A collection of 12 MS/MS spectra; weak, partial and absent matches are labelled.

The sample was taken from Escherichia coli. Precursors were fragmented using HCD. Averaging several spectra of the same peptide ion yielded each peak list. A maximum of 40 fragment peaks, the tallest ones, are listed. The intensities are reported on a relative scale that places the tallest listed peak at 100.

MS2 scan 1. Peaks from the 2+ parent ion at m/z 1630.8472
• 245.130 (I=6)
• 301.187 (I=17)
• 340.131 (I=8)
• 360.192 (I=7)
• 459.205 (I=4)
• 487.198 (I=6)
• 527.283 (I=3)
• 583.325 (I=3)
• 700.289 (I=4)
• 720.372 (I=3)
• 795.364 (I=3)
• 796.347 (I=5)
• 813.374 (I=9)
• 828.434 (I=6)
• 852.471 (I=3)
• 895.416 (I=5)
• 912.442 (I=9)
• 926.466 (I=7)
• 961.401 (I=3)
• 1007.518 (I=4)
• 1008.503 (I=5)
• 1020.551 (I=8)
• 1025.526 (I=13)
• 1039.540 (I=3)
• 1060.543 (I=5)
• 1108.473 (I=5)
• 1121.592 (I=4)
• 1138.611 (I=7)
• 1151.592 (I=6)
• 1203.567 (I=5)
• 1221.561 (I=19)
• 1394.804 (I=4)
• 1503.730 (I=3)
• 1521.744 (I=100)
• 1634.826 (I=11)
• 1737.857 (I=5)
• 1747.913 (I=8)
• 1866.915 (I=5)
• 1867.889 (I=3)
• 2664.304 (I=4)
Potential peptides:
- LLLEKPDMLLLDEPTNHLDAESVAWLER | tentative
Interpreted peaks: 852.471 -> b15-H2O 2+ | 1060.543 -> y9 | 1394.804 -> b12 | 1521.744 -> y13-H2O | 1737.857 -> y15 | 1866.915 -> y16 | 1867.889 -> y16 isotope | 2664.304 -> y23

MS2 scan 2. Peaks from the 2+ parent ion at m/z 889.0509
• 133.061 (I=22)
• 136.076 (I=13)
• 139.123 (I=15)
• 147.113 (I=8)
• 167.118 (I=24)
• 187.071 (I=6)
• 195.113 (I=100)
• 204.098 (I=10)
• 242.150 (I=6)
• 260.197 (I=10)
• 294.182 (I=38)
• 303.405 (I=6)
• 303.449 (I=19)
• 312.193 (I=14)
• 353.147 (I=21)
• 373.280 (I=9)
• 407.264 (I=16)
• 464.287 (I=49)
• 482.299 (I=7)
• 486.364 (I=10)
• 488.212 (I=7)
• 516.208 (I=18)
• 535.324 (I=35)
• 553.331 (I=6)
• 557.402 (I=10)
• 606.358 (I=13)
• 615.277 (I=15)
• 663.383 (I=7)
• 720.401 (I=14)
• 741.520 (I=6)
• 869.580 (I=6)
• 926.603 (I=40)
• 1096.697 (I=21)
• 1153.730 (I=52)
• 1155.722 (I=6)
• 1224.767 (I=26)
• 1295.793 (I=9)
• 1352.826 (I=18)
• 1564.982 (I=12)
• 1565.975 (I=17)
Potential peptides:
- (ac)-VAVLGAAGGIGQALALLLK | confident
Formula: C82H145N21O22
Intensity explained: 75%
Taxon: Escherichia coli
Interpreted peaks: 147.113 -> y1 | 195.113 -> b2-H2O | 242.150 -> int(LGA) | 260.197 -> y2 | 294.182 -> b3-H2O | 312.193 -> b3 | 373.280 -> y3 | 407.264 -> b4-H2O | 464.287 -> b5-H2O | 482.299 -> b5 | 486.364 -> y4 | 535.324 -> b6-H2O | 553.331 -> b6 | 557.402 -> y5 | 606.358 -> b7-H2O | 663.383 -> b8-H2O | 720.401 -> b9-H2O | 741.520 -> y7 | 869.580 -> y8 | 926.603 -> y9 | 1096.697 -> y11 | 1153.730 -> y12 | 1224.767 -> y13 | 1295.793 -> y14 | 1352.826 -> y15 | 1564.982 -> y17 | 1565.975 -> y17 isotope

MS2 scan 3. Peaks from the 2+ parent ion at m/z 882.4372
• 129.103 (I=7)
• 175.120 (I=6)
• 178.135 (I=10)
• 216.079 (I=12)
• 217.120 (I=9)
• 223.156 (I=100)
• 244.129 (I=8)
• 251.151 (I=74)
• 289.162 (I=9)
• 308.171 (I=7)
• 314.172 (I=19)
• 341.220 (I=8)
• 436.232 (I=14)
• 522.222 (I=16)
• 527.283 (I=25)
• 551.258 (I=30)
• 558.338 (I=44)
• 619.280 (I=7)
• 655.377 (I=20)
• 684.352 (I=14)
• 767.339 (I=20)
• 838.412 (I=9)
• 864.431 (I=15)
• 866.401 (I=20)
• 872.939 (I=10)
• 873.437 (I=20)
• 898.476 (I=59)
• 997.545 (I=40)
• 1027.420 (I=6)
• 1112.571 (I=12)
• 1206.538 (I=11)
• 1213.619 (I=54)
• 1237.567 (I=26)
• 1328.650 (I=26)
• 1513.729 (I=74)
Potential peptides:
- HLGAD(cam)TDVPAGDIGVGGR | fairly confident
- (cam)-HLGADTDVPAGDIGVGGR | doubtful
Formula: C73H118N24O27
Intensity explained: 70%
Taxon: Escherichia coli
Interpreted peaks (best match): 175.120 -> y1 | 223.156 -> a2 | 251.151 -> b2 | 289.162 -> y3 | 308.171 -> b3 | 551.258 -> b5 | 558.338 -> y6 | 767.339 -> b7 | 838.412 -> a8 | 866.401 -> b8 | 873.437 -> precursor-H2O 2+ | 898.476 -> y10 | 997.545 -> y11 | 1112.571 -> y12 | 1206.538 -> b12 | 1213.619 -> y13 | 1513.729 -> y16

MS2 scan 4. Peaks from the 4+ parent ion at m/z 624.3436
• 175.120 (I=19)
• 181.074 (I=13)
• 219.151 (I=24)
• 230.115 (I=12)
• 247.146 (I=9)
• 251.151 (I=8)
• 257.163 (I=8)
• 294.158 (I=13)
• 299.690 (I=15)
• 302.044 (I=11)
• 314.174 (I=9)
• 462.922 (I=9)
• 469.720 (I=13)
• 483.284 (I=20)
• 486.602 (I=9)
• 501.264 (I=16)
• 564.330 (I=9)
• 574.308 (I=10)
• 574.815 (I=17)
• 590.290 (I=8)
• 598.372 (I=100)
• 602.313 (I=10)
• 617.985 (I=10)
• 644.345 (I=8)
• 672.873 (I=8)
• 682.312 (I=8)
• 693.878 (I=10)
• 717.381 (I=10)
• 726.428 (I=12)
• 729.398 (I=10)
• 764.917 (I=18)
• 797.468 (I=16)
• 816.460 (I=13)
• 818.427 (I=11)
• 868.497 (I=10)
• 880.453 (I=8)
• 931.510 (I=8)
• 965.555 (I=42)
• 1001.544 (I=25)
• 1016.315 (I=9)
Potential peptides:
- HLAKAPAKE(co2)SAPAAAAPAAQPALAAR | fairly confident
Formula: C109H180N34O33
Intensity explained: 44%
Taxon: Escherichia coli
Interpreted peaks: 175.120 -> y1 | 251.151 -> b2 | 299.690 -> y6 2+ | 483.284 -> y10 2+ | 574.815 -> b11 2+ | 598.372 -> y6 | 726.428 -> y7 | 797.468 -> y8 | 868.497 -> y9 | 965.555 -> y10

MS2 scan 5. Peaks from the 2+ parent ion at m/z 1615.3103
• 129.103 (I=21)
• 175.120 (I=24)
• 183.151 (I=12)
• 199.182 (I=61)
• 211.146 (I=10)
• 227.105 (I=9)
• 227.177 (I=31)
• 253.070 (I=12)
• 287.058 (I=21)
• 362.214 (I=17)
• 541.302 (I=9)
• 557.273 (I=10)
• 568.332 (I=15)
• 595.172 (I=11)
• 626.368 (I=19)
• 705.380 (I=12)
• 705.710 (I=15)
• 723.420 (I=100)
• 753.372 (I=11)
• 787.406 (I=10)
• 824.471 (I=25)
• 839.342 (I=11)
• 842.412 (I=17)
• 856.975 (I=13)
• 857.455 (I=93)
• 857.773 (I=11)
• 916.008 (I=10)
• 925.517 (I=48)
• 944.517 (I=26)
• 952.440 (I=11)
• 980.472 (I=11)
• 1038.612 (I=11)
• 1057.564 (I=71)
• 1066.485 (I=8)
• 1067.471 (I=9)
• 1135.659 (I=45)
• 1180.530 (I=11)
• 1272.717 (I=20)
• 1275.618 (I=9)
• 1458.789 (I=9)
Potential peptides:
- ILEQC(cam)LNNMPEGPFKADHPLTTPPPKER | fairly confident
Formula: C142H225N39O43S2
Intensity explained: 59%
Taxon: Escherichia coli
Interpreted peaks: 175.120 -> y1 | 183.151 -> int(PL-CO) | 199.182 -> a2 | 211.146 -> int(PL) | 227.105 -> int(PE) | 227.177 -> b2 | 626.368 -> y5 | 723.420 -> y6 | 824.471 -> y7 | 916.008 -> y16 2+ | 925.517 -> y8 | 944.517 -> y17 2+ | 1038.612 -> y9 | 1057.564 -> y19 2+ | 1135.659 -> y10 | 1272.717 -> y11 | 1458.789 -> y13

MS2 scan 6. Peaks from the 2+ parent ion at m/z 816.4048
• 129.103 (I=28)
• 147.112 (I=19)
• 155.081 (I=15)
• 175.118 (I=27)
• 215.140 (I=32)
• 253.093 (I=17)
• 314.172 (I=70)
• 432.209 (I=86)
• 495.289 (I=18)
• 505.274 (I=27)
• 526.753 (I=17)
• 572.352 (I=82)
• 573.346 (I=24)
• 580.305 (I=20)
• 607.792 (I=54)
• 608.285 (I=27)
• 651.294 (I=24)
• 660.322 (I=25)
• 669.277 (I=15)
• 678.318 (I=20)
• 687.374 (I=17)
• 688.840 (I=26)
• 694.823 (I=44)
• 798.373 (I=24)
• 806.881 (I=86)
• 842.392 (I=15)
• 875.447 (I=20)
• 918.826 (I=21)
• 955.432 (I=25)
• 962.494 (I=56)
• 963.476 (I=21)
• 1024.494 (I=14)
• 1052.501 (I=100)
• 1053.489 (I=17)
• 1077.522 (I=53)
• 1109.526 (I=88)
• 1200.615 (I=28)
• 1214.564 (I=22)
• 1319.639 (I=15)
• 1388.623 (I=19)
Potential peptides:
- GPTGPIGPPGPAGQP(diox)GDK | fairly confident
Formula: C70H110N20O25
Intensity explained: 31%
Interpreted peaks: 129.103 -> y1-H2O | 147.112 -> y1 | 155.081 -> b2 | 505.274 -> b6-H2O | 526.753 -> y11 2+ | 580.305 -> b7 | 660.322 -> y14 2+ | 688.840 -> y15 2+ | 955.432 -> y10 | 1052.501 -> y11 | 1053.489 -> y11 isotope | 1109.526 -> y12 | 1319.639 -> y14

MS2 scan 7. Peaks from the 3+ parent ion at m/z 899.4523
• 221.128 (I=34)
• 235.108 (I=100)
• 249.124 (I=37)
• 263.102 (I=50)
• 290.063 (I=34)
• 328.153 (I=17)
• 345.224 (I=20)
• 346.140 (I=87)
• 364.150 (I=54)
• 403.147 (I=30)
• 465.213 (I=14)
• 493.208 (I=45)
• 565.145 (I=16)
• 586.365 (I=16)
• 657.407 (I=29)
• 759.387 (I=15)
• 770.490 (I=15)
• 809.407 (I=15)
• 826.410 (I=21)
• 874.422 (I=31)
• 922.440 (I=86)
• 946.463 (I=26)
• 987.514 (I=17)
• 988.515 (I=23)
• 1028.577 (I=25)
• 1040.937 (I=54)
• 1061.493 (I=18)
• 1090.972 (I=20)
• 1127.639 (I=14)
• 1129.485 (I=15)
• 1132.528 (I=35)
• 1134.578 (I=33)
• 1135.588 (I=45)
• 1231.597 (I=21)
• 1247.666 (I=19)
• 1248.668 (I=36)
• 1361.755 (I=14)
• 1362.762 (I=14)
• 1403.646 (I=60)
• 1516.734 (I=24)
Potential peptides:
- DM(ox)FEQAKKAAPCIIFIDEIDAVGR | tentative
Interpreted peaks: 346.140 -> b3-CH4SO | 759.387 -> y7 | 874.422 -> y8 | 987.514 -> y9 | 1134.578 -> y10 | 1135.588 -> y21-NH3 2+ | 1247.666 -> y11

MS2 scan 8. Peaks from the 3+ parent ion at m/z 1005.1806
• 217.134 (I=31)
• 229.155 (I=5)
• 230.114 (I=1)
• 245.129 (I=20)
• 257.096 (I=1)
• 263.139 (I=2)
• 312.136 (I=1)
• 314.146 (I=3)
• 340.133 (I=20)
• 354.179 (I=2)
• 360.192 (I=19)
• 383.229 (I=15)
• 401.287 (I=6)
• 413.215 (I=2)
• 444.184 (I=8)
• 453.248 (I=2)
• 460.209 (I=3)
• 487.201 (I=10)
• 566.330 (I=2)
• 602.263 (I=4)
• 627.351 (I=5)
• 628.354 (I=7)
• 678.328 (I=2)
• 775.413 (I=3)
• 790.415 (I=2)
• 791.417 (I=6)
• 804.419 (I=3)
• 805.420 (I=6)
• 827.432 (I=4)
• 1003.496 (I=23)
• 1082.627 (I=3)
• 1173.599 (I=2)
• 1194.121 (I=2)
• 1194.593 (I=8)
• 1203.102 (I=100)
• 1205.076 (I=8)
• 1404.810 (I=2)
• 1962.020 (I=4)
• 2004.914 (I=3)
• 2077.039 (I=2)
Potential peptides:
- QPVQRRGDDFITLNAEQAMQGAADILR | fairly confident
Formula: C127H209N41O42S
Intensity explained: 42%
Taxon: Escherichia coli
Interpreted peaks: 383.229 -> b6 2+ | 401.287 -> y3 | 444.184 -> int(RGDD) | 453.248 -> b4 | 1173.599 -> y11 | 1194.593 -> y22-NH3 2+ | 1203.102 -> y22 2+ | 1962.020 -> y18 | 2077.039 -> y19

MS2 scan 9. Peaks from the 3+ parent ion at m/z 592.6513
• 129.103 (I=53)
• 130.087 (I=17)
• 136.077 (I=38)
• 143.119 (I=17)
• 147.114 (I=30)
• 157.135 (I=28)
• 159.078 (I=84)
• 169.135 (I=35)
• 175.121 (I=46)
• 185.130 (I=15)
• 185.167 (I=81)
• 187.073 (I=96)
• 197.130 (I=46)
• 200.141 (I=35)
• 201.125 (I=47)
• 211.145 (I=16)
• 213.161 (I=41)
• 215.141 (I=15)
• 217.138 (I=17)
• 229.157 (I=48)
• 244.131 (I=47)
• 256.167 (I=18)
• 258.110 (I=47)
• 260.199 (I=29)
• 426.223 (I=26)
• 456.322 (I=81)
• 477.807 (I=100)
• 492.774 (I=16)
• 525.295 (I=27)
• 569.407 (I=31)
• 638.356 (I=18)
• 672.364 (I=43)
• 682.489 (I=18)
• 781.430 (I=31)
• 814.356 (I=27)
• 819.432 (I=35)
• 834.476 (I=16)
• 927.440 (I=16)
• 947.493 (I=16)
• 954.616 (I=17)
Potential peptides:
- IVSNASCTTNCIIPVIK | fairly confident
Formula: C76H134N20O24S2
Intensity explained: 26%
Taxon: Escherichia coli
Interpreted peaks: 129.103 -> y1-H2O | 130.087 -> y1-NH3 | 147.114 -> y1 | 185.167 -> a2 | 213.161 -> b2 | 260.199 -> y2 | 456.322 -> y4 | 569.407 -> y5 | 682.489 -> y6

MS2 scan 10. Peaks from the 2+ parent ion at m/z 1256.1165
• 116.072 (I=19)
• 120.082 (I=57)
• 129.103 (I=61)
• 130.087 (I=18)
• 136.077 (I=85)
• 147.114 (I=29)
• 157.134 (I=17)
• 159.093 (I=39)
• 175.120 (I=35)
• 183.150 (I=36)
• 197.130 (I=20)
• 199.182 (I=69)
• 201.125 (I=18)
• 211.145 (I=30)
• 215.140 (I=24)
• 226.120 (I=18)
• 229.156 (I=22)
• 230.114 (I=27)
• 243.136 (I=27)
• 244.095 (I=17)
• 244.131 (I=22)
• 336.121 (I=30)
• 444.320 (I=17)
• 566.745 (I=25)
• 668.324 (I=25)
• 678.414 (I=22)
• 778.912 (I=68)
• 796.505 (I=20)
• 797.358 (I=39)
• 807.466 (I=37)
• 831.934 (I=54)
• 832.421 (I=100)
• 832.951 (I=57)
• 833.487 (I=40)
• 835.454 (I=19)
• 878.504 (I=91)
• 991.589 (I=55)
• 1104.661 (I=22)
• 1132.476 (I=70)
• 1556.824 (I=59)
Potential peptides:
- M(ox)VHNGIEYGDM(ox)QLIAEAYALLK | fairly confident
Formula: C111H175N27O35S2
Intensity explained: 39%
Interpreted peaks: 129.103 -> y1-H2O | 130.087 -> y1-NH3 | 136.077 -> imm Y | 147.114 -> y1 | 336.121 -> int(YGD) | 444.320 -> y4 | 668.324 -> b6 | 678.414 -> y6 | 797.358 -> b7 | 807.466 -> y7 | 878.504 -> y8 | 991.589 -> y9 | 1104.661 -> y10 | 1132.476 -> b10

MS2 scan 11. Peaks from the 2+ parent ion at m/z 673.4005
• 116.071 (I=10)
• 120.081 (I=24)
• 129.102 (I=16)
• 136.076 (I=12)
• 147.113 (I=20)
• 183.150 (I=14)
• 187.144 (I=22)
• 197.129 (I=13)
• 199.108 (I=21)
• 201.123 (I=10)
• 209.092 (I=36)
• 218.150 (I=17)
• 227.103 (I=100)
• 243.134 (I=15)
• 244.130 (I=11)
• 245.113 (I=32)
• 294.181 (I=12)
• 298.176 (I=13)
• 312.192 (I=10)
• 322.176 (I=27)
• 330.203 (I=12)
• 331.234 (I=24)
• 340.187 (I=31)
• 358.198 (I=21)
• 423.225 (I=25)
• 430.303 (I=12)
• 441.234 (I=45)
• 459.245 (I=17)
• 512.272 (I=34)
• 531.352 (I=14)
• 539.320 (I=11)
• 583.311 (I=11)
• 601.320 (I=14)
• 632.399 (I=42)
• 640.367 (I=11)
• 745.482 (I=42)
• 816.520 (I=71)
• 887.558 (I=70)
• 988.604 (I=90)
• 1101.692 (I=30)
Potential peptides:
- TT(ac)LTAAITTVLAK | confident
Formula: C60H108N14O20
Intensity explained: 74%
Interpreted peaks: 129.102 -> y1-H2O | 147.113 -> y1 | 201.123 -> y2-NH3 | 218.150 -> y2 | 227.103 -> b2-H2O | 244.130 -> int(TAA) | 245.113 -> b2 | 330.203 -> a3 | 331.234 -> y3 | 340.187 -> b3-H2O | 358.198 -> b3 | 430.303 -> y4 | 441.234 -> b4-H2O | 459.245 -> b4 | 512.272 -> b5-H2O | 531.352 -> y5 | 583.311 -> b6-H2O | 601.320 -> b6 | 632.399 -> y6 | 745.482 -> y7 | 816.520 -> y8 | 887.558 -> y9 | 988.604 -> y10 | 1101.692 -> y11

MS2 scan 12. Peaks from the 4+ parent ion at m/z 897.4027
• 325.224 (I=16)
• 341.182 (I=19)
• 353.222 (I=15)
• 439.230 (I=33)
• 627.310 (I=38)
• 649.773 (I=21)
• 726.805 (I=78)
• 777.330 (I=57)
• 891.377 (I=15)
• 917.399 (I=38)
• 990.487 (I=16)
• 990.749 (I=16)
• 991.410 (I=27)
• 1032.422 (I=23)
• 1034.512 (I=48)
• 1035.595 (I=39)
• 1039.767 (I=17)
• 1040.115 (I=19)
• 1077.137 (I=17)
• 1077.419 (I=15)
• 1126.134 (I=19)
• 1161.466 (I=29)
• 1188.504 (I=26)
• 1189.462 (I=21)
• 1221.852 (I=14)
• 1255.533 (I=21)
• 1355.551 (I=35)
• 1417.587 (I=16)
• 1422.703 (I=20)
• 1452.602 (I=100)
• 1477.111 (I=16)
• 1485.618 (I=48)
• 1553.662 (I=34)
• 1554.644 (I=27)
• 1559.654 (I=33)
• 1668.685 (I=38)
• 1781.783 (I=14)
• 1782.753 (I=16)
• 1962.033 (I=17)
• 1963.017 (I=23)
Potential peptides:
- TSVMQFPYHDC(cam)LVNLLDTPGHEDFSEDTYR | fairly confident
Formula: C157H228N40O53S2
Intensity explained: 50%
Taxon: Escherichia coli
Interpreted peaks: 439.230 -> y3 | 649.773 -> y10 2+ | 726.805 -> y12 2+ | 777.330 -> y13 2+ | 891.377 -> y15 2+ | 917.399 -> y7 | 1032.422 -> y8 | 1161.466 -> y9 | 1188.504 -> b10-H2O | 1355.551 -> y11 | 1452.602 -> y12 | 1553.662 -> y13 | 1554.644 -> y13 isotope | 1668.685 -> y14 | 1781.783 -> y15